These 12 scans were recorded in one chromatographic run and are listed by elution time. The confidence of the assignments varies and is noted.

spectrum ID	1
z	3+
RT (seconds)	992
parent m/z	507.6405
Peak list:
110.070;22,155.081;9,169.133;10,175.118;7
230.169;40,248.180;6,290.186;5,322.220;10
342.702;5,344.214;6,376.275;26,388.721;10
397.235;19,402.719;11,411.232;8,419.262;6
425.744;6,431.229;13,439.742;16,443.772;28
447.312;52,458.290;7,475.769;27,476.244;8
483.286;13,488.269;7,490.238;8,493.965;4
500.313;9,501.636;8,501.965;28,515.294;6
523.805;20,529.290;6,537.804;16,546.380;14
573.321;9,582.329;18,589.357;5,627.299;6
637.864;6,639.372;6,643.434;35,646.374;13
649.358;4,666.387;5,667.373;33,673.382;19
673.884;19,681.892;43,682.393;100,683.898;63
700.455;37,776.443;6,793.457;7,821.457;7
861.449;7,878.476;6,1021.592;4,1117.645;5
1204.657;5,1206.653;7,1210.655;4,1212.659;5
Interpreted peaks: y1 +K(tmt) (376.275) | y2 +A (447.312) | y3 +V (546.380) | y4 +P (643.434) | y4^2+ (322.220) | y5 +G (700.455) | y6^2+ +H (419.262) | y8 +PS (1021.592) | y9^2+ +R (589.357) | b1 +(tmt)-N (344.214) | b2 +R (500.313) | b4^2+ +PS (342.702) | b5 +H (821.457) | b5^2+ (411.232) | b6 +G (878.476) | b6^2+ (439.742) | b7^2+ +P (488.269) | b8^2+ +V (537.804) | b9^2+ +A (573.321) | b2-NH3 (483.286) | b4-H2O (666.387) | b4-NH3 (667.373) | b5-NH3^2+ (402.719) | b6-NH3 (861.449) | b6-NH3^2+ (431.229) | b8-NH3^2+ (529.290) | a5 (793.457) | precursor-H2O^3+ (501.636) | precursor-NH3^3+ (501.965) | internal GP (155.081) | imm. H (110.070) | cleaved tag (230.169)
Best candidate: (tmt)-NRPSHGPVAK(tmt) - confident
PTMs: a TMT 6/10/11-plex tag on the N-terminus and a TMT 6/10/11-plex tag on K10 | Source protein: UDP-glucose:glycoprotein glucosyltransferase 1 (Uggt2, E9Q4X2) | Taxon: Mus musculus

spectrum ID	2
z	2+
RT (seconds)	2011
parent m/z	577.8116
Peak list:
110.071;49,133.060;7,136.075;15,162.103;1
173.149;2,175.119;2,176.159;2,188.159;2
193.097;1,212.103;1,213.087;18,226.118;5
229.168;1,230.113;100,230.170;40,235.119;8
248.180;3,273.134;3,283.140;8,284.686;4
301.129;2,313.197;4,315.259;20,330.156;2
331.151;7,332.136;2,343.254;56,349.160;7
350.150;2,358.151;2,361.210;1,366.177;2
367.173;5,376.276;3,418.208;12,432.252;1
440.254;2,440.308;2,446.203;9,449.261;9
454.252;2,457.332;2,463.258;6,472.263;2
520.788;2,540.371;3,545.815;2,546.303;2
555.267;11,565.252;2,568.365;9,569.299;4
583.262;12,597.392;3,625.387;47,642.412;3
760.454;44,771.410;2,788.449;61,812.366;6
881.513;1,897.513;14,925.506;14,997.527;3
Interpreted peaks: y1 +N (133.060) | y2 +P (230.113) | y3 +H (367.173) | y7 (812.366) | b1 +(tmt)-L (343.254) | b2 +P (440.308) | b3 +Q (568.365) | b4 +G (625.387) | b5 +Y (788.449) | b6 +H (925.506) | b6^2+ (463.258) | y2-H2O (212.103) | y2-NH3 (213.087) | y3-H2O (349.160) | y3-NH3 (350.150) | b6-H2O^2+ (454.252) | a1 (315.259) | a3 (540.371) | a4 (597.392) | a5 (760.454) | a6 (897.513) | precursor-NH3^2+ (569.299) | internal PQ (226.118) | internal HP (235.119) | internal YH-CO (273.134) | internal PQG (283.140) | internal YH (301.129) | internal GYH (358.151) | internal PQGY (446.203) | internal PQGYH (583.262) | imm. H (110.071) | imm. Y (136.075) | cleaved tag (230.170)
Best candidate: (tmt)-LPQGYHPN - confident
PTMs: a TMT 6/10/11-plex tag on the N-terminus

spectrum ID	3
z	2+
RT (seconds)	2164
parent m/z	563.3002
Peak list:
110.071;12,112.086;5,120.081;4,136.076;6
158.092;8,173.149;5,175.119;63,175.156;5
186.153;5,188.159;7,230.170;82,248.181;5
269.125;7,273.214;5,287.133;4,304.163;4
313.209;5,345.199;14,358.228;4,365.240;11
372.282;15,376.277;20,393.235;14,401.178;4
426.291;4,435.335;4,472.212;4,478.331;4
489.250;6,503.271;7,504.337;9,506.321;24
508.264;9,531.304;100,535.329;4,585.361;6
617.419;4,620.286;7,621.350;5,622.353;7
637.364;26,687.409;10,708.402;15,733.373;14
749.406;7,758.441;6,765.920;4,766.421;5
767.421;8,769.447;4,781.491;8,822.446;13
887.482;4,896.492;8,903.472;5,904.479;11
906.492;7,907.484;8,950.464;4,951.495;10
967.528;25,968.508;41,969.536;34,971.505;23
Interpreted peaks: y1 +R (175.119) | y2 +E (304.163) | y4 +AN (489.250) | y5 +M (620.286) | y6 +L (733.373) | b1 +(tmt)-Y (393.235) | b2 +L (506.321) | b3 +M (637.364) | b4 +A (708.402) | b5 +N (822.446) | b6 +E (951.495) | y1-NH3 (158.092) | y2-NH3 (287.133) | y3-NH3 (401.178) | y4-NH3 (472.212) | a1 (365.240) | a2 (478.331) | imm. R-NH3 (112.086) | imm. Y (136.076) | cleaved tag (230.170)
Best candidate: (tmt)-YLMANER - confident
PTMs: a TMT 6/10/11-plex tag on the N-terminus

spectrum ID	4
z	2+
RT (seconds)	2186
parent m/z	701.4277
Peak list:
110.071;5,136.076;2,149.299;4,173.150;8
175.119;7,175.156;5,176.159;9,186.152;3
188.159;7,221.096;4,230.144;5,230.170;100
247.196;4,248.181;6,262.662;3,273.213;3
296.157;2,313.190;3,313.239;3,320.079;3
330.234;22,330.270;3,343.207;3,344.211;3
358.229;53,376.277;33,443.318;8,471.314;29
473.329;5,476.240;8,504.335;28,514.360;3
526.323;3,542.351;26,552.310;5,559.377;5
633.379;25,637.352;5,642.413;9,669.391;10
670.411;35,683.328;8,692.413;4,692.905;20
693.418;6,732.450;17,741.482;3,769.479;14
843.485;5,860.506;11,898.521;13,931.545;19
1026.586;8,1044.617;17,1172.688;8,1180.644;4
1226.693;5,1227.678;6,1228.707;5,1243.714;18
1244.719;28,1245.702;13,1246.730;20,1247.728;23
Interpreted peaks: y1 +K(tmt) (376.277) | y2 +Q (504.335) | y3 +E (633.379) | y4 +V (732.450) | y5 +Q (860.506) | y6 +A (931.545) | b1 +(tmt)-Q (358.229) | b2 +L (471.314) | b3 +A (542.351) | b4 +Q (670.411) | b5 +V (769.479) | b6 +E (898.521) | b7 +Q (1026.586) | y5-NH3 (843.485) | a1 (330.234) | a2 (443.318) | a3 (514.360) | a4 (642.413) | a5 (741.482) | internal LAQ (313.190) | cleaved tag (230.170)
Best candidate: (tmt)-QLAQVEQK(tmt) - confident
PTMs: a TMT 6/10/11-plex tag on the N-terminus and a TMT 6/10/11-plex tag on K8 | Source protein: Nucleolar RNA helicase 2 (Ddx21, Q9JIK5) | Taxon: Mus musculus

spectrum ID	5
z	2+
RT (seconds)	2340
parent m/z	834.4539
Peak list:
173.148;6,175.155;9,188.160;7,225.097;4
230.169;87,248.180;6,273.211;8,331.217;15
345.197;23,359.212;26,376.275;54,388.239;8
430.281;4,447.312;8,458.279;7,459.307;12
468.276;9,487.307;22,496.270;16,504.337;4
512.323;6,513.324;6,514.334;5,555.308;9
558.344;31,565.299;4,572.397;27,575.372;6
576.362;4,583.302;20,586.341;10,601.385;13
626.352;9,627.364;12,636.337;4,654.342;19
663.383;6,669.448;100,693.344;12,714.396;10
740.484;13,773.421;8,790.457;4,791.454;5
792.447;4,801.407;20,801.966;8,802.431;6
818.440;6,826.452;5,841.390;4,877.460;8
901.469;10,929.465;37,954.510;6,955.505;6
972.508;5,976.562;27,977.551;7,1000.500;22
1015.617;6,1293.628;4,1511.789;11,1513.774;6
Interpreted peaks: y1 +K(tmt) (376.275) | y2 +A (447.312) | y4 +SQ(deam) (663.383) | y6 +YQ (954.510) | b1 +(tmt)-D (345.197) | b2 +L (458.279) | b3 +Q (586.341) | b4 +Q (714.396) | b5 +Y (877.460) | a2 (430.281) | a3 (558.344) | cleaved tag (230.169) | y6 isotope (955.505)
Best candidate: (tmt)-DLQQYQSQ(deam)AK(tmt) - tentative; alternatively (tmt)-DLQQYQ(deam)SQAK(tmt) - doubtful
Same sequence; the site is what is uncertain.

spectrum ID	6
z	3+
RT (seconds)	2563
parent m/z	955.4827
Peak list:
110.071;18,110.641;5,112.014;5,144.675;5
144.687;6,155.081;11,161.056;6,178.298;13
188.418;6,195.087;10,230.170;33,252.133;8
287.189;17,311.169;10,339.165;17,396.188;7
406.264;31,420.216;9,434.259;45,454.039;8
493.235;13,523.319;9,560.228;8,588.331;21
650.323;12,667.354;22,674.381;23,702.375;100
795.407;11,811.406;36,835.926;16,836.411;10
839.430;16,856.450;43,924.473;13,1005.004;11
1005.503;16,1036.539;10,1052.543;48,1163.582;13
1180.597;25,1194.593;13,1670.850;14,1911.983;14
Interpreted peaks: y7 (667.354) | y9 +GS (811.406) | y10 +I (924.473) | y12 +GA (1052.543) | y13 +Q (1180.597) | y19 (1670.850) | y19^2+ (835.926) | y23^2+ (1005.004) | b1 +(tmt)-G (287.189) | b2 +F (434.259) | b4 +PG (588.331) | b5 +N (702.375) | b7 +PG (856.450) | b11 (1194.593) | y7-NH3 (650.323) | y13-NH3 (1163.582) | b7-NH3 (839.430) | a2 (406.264) | a5 (674.381) | internal PG (155.081) | internal GH (195.087) | internal PGP (252.133) | internal PPGS (339.165) | internal PGSPG (396.188) | imm. H (110.071) | cleaved tag (230.170) | y23^2+ isotope (1005.503)
Best candidate: (tmt)-GFPGNPGPPGSPGAAGHQGAIGSP(ox)GPAGPR - doubtful

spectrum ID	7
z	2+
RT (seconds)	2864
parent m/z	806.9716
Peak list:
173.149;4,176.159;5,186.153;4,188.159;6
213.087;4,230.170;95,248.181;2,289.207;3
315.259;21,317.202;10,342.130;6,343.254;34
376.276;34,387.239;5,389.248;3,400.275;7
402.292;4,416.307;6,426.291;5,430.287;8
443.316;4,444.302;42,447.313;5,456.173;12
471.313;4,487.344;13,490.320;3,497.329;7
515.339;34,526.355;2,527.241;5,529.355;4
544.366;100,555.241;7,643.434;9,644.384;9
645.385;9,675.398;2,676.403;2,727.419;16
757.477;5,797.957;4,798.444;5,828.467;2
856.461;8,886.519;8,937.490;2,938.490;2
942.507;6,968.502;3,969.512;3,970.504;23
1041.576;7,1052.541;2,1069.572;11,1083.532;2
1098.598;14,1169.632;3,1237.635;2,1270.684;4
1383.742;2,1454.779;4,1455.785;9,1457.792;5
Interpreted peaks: y1 +K(tmt) (376.276) | y2 +A (447.313) | y3 +P (544.366) | y4 +V (643.434) | y5 +N (757.477) | y6 +E (886.519) | y8 +PD (1098.598) | y9 +A (1169.632) | y10 +T (1270.684) | b1 +(tmt)-L (343.254) | b2 +T (444.302) | b3 +A (515.339) | b5 +PD (727.419) | b6 +E (856.461) | b7 +N (970.504) | b8 +V (1069.572) | y2-NH3 (430.287) | y3-H2O (526.355) | b2-H2O (426.291) | b3-H2O (497.329) | b8-NH3 (1052.541) | a1 (315.259) | a2 (416.307) | a3 (487.344) | a6 (828.467) | a7 (942.507) | a8 (1041.576) | precursor-H2O^2+ (797.957) | internal PD (213.087) | internal PDE (342.130) | internal PDEN (456.173) | internal PDENV (555.241) | cleaved tag (230.170)
Best candidate: (tmt)-LTAPDENVPAK(tmt) - confident
PTMs: a TMT 6/10/11-plex tag on the N-terminus and a TMT 6/10/11-plex tag on K11 | Source protein: DNA topoisomerase 1 (Top1, Q04750) | Taxon: Mus musculus

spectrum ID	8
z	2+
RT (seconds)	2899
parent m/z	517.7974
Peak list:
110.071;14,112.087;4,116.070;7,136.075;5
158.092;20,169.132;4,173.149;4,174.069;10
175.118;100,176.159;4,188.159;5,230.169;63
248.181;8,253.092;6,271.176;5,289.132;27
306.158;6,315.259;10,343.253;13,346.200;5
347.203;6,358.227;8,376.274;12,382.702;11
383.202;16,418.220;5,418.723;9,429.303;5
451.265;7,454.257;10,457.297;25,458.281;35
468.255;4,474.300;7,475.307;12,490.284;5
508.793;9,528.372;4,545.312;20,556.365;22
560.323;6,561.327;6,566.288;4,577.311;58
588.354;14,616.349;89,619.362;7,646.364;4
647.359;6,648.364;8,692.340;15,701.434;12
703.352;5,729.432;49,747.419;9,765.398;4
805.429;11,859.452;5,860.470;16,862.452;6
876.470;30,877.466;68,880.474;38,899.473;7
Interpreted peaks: y1 +R (175.118) | y2 +M (306.158) | y4 +AI (490.284) | y5 +S (577.311) | y6 +D (692.340) | b1 +(tmt)-L (343.253) | b2 +D (458.281) | b3 +S (545.312) | b4 +A (616.349) | b5 +I (729.432) | b6 +M (860.470) | y1-NH3 (158.092) | y2-NH3 (289.132) | a1 (315.259) | a4 (588.354) | a5 (701.434) | precursor-H2O^2+ (508.793) | imm. R-NH3 (112.087) | cleaved tag (230.169)
Best candidate: (tmt)-LDSAIMR - confident
PTMs: a TMT 6/10/11-plex tag on the N-terminus

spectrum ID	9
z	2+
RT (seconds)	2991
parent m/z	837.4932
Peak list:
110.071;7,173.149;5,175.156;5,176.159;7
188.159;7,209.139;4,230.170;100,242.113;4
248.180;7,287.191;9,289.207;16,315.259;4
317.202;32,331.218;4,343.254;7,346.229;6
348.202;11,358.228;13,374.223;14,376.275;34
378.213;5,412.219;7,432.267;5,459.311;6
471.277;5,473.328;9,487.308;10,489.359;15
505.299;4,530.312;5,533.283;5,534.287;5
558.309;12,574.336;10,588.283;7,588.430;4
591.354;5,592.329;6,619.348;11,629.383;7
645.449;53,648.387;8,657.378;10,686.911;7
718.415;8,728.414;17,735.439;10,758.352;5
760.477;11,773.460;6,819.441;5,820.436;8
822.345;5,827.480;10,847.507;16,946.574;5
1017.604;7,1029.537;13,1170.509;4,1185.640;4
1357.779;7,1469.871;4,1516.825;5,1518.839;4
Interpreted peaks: y1 +K(tmt) (376.275) | y2 +I (489.359) | y3 +V (588.430) | y4 +G (645.449) | y5 +N(deam) (760.477) | y6 +S (847.507) | y7 +V (946.574) | y8 +A (1017.604) | y12 (1357.779) | b1 +(tmt)-S (317.202) | b3 +PG (471.277) | b4 +S (558.309) | b5 +V (657.378) | b6 +A (728.414) | b7 +V (827.480) | b9 +SN(deam) (1029.537) | b11 +GV (1185.640) | a1 (289.207) | a4 (530.312) | a5 (629.383) | internal PGS (242.113) | internal PGSVA (412.219) | cleaved tag (230.170)
Best candidate: (tmt)-SPGSVAVSN(deam)GVIK(tmt) - confident
PTMs: a TMT 6/10/11-plex tag on the N-terminus, deamidation on N9 and a TMT 6/10/11-plex tag on K13 | Source protein: SEC23-interacting protein (Sec23ip, Q6NZC7) | Taxon: Mus musculus

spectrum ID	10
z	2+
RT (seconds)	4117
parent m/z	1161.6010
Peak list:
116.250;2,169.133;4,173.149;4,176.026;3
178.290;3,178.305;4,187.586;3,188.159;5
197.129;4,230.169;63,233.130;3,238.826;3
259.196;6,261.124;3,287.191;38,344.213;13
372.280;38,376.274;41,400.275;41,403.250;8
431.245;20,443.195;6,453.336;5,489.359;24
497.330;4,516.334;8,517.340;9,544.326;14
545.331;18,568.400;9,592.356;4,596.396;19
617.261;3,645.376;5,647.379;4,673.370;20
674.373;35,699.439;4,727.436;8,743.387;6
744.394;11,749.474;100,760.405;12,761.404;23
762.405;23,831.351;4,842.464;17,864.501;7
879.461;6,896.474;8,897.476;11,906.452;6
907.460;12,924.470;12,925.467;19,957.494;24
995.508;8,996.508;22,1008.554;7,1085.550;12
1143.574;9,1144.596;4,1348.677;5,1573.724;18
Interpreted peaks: y1 +K(tmt) (376.274) | y2 +I (489.359) | y4 +PY (749.474) | y5 +D (864.501) | y7 +GS (1008.554) | b1 +(tmt)-G (287.191) | b2 +L (400.275) | b3 +P (497.330) | b4 +V (596.396) | b5 +M (727.436) | b6 +D (842.464) | b7 +D (957.494) | b8 +Q (1085.550) | b13 (1573.724) | a1 (259.196) | a2 (372.280) | a4 (568.400) | a5 (699.439) | internal PV-CO (169.133) | internal PV (197.129) | internal PY-CO (233.130) | internal PY (261.124) | internal PVMD (443.195) | cleaved tag (230.169)
Best candidate: (tmt)-GLPVMDDQTQGSDPYIK(tmt) - confident
PTMs: a TMT 6/10/11-plex tag on the N-terminus and a TMT 6/10/11-plex tag on K17

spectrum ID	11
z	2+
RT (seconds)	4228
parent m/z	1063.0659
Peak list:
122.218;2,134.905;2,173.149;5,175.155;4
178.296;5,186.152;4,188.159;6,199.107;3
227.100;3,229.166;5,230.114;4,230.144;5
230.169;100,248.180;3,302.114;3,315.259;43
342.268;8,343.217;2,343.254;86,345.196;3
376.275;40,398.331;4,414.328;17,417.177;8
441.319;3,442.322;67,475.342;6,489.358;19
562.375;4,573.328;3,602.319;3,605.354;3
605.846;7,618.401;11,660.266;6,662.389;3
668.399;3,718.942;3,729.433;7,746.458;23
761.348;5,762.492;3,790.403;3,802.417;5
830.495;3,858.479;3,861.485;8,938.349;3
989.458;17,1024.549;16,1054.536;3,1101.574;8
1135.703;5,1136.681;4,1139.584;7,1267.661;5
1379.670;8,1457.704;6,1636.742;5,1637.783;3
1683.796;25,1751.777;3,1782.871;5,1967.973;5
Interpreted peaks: y1 +K(tmt) (376.275) | y2 +I (489.358) | y3 +E (618.401) | y4 +Q (746.458) | y5 +D (861.485) | y6 +Y (1024.549) | y7 +D (1139.584) | y9 +W(kyn)Q (1457.704) | y11 +PE (1683.796) | y12 +V (1782.871) | b1 +(tmt)-I (343.254) | b2 +V (442.322) | b7 (1101.574) | b9 +YD (1379.670) | y4-NH3 (729.433) | a1 (315.259) | a2 (414.328) | internal PE-CO (199.107) | internal PE (227.100) | internal PEW(kyn) (417.177) | cleaved tag (230.169)
Best candidate: (tmt)-IVPEW(kyn)QDYDQEIK(tmt) - fairly confident
PTMs: a TMT 6/10/11-plex tag on the N-terminus, oxidation to kynurenine on W5 and a TMT 6/10/11-plex tag on K13

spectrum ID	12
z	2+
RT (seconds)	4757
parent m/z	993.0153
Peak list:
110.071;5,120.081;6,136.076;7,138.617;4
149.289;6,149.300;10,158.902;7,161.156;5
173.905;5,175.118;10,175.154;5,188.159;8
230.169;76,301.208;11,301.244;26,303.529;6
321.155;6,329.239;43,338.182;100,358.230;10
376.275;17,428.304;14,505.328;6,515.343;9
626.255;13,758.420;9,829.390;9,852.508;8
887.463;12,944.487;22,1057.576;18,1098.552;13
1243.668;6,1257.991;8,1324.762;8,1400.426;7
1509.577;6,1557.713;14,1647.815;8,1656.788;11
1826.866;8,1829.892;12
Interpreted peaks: y1 +R (175.118) | y2 +Y (338.182) | y6 (829.390) | y9 +GLV (1098.552) | y14 (1557.713) | y15 +V (1656.788) | b1 +(tmt)-V (329.239) | b2 +V (428.304) | b3 +S (515.343) | b6 +GGE (758.420) | b7 +E (887.463) | b8 +G (944.487) | b9 +L (1057.576) | b11 +VS (1243.668) | b14 +VW(kyn)D (1647.815) | y2-NH3 (321.155) | y4-NH3 (626.255) | a1 (301.244) | imm. Y (136.076) | cleaved tag (230.169)
Best candidate: (tmt)-VVSGGEEGLVSVW(kyn)DYR - fairly confident
PTMs: a TMT 6/10/11-plex tag on the N-terminus and oxidation to kynurenine on W13 | Source protein: F-box/WD repeat-containing protein 8 (Fbxw8, Q8BIA4) | Taxon: Mus musculus

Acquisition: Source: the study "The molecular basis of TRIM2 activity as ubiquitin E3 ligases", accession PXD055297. The study covers Homo sapiens and Mus musculus. The sample: method: TMT isobaric labelling, high pH reversed-phase fractionation, nanoLC-MS/MS DDA; fraction: fraction 11. Enzymatic digestion was performed using trypsin. Precursor fragmentation: HCD.